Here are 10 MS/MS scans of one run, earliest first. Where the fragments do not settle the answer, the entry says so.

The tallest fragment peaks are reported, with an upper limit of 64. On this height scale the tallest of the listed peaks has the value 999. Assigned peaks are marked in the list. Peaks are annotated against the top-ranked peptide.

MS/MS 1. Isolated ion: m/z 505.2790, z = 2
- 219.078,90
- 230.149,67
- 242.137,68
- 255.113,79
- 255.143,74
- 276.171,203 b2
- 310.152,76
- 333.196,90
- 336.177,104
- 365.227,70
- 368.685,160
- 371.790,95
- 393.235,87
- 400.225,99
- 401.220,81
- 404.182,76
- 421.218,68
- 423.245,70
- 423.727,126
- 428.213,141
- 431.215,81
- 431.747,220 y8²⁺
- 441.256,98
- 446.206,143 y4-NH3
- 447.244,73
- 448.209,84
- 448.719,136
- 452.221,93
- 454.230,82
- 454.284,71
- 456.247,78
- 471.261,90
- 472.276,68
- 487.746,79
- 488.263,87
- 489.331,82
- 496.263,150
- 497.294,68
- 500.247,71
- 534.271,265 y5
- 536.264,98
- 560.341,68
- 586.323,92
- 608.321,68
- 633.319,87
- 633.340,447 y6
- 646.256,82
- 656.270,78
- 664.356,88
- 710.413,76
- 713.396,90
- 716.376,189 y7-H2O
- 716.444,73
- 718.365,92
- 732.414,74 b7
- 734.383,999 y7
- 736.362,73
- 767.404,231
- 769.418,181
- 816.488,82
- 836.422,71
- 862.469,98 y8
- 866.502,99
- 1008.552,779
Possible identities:
1. FKTVAQGMK	near certain
Observed mass: 1008.543 Da

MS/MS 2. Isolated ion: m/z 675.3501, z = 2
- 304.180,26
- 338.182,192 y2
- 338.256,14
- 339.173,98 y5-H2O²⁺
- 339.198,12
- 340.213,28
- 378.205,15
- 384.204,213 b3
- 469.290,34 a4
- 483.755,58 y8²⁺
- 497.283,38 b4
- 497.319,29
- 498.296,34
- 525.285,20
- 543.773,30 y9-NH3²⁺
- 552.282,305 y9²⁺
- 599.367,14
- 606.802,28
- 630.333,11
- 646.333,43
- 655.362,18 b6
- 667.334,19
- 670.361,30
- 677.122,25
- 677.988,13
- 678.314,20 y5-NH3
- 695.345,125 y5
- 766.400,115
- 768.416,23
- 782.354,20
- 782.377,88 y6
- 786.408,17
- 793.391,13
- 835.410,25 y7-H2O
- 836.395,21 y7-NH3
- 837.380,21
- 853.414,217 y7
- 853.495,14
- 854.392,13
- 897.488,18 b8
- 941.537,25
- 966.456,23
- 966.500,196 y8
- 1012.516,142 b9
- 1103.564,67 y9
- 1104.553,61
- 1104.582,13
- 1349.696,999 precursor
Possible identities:
1. FVHLASNKDYR	near certain
Observed mass: 1348.686 Da

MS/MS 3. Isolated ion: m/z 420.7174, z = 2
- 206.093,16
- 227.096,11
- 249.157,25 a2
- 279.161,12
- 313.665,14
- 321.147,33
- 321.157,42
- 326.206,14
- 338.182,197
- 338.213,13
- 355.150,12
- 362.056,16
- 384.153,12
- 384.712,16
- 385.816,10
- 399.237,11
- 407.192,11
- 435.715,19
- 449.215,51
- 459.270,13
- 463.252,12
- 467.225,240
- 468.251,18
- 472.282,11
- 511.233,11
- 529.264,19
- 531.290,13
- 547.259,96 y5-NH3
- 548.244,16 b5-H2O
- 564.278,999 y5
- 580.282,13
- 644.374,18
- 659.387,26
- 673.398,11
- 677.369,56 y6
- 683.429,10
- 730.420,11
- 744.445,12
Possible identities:
1. YLAM(ox)AQK	likely
Observed mass: 839.420 Da

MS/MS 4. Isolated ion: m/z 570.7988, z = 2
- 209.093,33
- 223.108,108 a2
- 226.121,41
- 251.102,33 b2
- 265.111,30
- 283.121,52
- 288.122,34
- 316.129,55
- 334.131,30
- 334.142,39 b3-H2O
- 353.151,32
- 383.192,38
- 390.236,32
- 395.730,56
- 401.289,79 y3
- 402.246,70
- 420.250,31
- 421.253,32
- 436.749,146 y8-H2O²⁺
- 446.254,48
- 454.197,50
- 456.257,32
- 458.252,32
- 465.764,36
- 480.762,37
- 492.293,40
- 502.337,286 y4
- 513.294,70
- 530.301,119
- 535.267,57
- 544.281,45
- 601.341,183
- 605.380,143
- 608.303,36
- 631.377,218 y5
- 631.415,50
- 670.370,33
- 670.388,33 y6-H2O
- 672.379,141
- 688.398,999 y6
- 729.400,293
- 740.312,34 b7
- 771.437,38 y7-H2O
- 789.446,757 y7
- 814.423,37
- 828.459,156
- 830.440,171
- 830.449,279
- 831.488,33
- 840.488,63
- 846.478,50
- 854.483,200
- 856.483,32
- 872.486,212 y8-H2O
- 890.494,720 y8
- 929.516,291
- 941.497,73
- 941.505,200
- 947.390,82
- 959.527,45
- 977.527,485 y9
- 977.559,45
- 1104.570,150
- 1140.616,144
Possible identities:
1. YSTTGETILR	near certain
Observed mass: 1139.583 Da
Looks chimeric with: VIVTGAAQGIGR, 2+, precursor 571.34. Ions: y4 402.246, y5 530.301, y6 601.341, y7 672.379, y8 729.400, y9 830.449, y10 929.516

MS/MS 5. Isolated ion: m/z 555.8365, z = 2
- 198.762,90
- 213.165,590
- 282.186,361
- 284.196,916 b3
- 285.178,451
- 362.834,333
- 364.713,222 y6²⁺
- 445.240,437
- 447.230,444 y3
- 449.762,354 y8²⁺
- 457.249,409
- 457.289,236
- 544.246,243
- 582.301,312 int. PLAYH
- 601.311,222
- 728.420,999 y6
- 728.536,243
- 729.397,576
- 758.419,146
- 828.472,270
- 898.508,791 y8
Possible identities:
1. IVAVPLAYHK	very likely
Observed mass: 1109.658 Da

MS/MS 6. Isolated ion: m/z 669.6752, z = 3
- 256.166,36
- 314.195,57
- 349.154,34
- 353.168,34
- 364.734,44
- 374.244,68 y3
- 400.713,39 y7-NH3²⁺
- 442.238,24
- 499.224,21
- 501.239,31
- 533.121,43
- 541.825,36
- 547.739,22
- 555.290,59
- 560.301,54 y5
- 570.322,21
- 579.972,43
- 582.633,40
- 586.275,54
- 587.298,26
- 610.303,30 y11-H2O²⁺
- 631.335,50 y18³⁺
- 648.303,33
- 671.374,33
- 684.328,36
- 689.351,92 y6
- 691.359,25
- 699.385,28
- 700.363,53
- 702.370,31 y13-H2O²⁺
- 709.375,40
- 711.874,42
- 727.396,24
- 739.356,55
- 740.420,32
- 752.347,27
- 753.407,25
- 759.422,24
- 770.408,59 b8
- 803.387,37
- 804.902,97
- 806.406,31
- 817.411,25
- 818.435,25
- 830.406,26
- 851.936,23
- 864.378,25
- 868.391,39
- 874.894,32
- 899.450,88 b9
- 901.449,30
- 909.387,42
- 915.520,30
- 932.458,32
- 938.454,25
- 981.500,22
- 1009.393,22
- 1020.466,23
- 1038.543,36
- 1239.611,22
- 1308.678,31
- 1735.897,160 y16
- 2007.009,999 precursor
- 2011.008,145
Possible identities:
1. DGVKDALAEAGYKEGENLK	very likely
Observed mass: 2006.004 Da

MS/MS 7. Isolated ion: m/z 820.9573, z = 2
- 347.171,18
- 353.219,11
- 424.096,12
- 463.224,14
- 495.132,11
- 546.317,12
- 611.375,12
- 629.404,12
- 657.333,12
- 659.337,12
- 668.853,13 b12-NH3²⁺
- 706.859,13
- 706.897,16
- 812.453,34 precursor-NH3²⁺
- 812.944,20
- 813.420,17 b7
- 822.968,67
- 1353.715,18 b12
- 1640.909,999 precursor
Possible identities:
1. RVNQLSDAEVLQIR	toss-up
Observed mass: 1639.900 Da

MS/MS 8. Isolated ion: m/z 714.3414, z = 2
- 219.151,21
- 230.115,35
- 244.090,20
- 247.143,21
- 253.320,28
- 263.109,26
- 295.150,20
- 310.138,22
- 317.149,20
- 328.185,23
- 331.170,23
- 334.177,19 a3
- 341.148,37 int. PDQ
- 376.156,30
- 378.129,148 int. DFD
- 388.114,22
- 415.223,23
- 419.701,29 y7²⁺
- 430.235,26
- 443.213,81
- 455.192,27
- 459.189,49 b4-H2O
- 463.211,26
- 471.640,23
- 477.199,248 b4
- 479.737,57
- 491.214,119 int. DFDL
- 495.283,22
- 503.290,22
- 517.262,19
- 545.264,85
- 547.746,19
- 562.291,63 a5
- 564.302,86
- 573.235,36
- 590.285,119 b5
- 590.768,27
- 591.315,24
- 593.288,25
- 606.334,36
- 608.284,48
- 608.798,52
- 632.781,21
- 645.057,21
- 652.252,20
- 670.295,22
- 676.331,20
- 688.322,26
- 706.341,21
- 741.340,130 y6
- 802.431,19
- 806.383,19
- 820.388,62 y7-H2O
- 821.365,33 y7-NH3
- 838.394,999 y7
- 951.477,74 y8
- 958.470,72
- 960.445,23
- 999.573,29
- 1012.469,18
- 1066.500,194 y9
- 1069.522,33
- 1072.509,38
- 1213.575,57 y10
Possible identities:
1. VDFDLPDQSYTK	very likely
Observed mass: 1426.668 Da

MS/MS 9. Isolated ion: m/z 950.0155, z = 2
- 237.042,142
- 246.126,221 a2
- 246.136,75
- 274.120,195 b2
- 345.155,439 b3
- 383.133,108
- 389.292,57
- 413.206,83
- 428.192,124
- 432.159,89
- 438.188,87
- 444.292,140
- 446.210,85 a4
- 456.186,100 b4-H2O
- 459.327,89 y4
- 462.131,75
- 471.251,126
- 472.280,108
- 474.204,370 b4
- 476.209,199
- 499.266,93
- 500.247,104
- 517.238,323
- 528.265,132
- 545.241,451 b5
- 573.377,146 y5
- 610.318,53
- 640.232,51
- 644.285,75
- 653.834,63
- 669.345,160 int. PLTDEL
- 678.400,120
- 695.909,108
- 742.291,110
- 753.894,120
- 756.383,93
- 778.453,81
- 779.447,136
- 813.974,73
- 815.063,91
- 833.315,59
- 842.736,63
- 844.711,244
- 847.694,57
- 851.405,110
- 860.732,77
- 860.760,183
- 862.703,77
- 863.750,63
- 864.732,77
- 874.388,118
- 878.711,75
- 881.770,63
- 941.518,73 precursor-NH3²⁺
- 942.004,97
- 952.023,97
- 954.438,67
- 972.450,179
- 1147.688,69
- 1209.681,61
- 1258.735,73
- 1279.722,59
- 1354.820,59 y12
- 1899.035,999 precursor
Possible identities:
1. C(cam)IAEAPLTDELINALKK	very likely
Observed mass: 1898.016 Da

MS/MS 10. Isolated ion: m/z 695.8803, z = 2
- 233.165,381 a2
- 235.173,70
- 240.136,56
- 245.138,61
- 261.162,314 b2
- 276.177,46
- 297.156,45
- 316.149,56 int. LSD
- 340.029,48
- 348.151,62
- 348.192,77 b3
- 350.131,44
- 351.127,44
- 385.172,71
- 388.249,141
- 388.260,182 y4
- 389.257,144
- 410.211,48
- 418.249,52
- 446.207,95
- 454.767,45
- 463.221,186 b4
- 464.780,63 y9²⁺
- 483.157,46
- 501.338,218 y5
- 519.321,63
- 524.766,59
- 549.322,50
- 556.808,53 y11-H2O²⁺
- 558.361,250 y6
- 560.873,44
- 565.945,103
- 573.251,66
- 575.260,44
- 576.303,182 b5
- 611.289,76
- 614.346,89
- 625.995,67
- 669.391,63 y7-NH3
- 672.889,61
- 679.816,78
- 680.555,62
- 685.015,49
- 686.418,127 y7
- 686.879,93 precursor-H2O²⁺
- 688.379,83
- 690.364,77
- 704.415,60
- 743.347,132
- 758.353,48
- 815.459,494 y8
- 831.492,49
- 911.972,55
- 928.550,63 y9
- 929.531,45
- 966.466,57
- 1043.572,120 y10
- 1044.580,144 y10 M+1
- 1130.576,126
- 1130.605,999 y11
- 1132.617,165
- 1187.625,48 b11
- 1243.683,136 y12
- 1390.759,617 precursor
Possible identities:
1. FLSDLEQGLLAGK	near certain
Observed mass: 1389.746 Da

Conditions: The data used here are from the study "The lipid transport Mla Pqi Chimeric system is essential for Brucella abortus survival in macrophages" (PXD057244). Species sampled: Brucella abortus. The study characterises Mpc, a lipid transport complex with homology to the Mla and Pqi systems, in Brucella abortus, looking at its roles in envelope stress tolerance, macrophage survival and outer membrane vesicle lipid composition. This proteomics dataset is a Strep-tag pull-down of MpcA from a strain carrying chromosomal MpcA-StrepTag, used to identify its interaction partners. The proteins were cleaved with trypsin. The instrument was timsTOF Pro.